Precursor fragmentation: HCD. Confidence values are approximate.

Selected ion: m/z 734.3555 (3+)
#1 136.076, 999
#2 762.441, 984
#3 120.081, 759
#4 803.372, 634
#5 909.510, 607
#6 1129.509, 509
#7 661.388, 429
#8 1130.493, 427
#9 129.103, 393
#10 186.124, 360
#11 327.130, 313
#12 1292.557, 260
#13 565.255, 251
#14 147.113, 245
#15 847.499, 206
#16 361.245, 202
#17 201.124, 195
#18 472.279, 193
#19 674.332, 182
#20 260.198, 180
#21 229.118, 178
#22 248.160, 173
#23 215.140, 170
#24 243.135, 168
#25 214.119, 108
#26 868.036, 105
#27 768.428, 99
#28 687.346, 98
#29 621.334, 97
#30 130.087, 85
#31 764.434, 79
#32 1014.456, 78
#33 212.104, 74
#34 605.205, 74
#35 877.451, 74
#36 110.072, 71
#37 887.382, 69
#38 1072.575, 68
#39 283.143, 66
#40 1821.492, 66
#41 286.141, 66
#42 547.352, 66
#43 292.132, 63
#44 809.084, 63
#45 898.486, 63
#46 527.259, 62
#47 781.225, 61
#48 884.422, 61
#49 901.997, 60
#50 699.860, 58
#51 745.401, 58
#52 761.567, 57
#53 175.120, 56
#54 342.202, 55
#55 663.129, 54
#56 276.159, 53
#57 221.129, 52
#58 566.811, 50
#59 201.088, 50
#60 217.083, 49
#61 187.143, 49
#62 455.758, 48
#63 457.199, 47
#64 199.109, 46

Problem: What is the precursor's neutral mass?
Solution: Taking the proton mass 1.00728 off the m/z and then multiplying by 3 gives 2200.045 Da.

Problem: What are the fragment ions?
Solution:
147.113 → y1
248.160 → y2
361.245 → y3
547.352 → y5
661.388 → y6
762.441 → y7
909.510 → y8
1072.575 → y9
699.860 → y12^2+
243.135 → b2
527.259 → b4
674.332 → b5
803.372 → b6
1014.456 → b8
1129.509 → b9
565.255 → b9^2+
1292.557 → b10
129.103 → y1-H2O
130.087 → y1-NH3
745.401 → y7-NH3
215.140 → a2
212.104 → PN internal
327.130 → PND internal
110.072 → imm H
120.081 → imm F
136.076 → imm Y

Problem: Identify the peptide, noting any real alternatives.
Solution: LEFHFEPNDYFTNSVLTK
How sure: very strong, 99%
Runners-up: nothing close

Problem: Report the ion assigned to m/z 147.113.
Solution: Peak m/z 147.113 -> y1: the last residue (K), charge 1+.

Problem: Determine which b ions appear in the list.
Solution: b2, b4, b5, b6, b8, b9 and b10.

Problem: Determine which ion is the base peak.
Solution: Peak at m/z 136.076, assigned imm Y: the immonium ion of tyrosine.

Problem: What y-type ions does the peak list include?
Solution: y1, y2, y3, y5, y6, y7, y8, y9 and y12.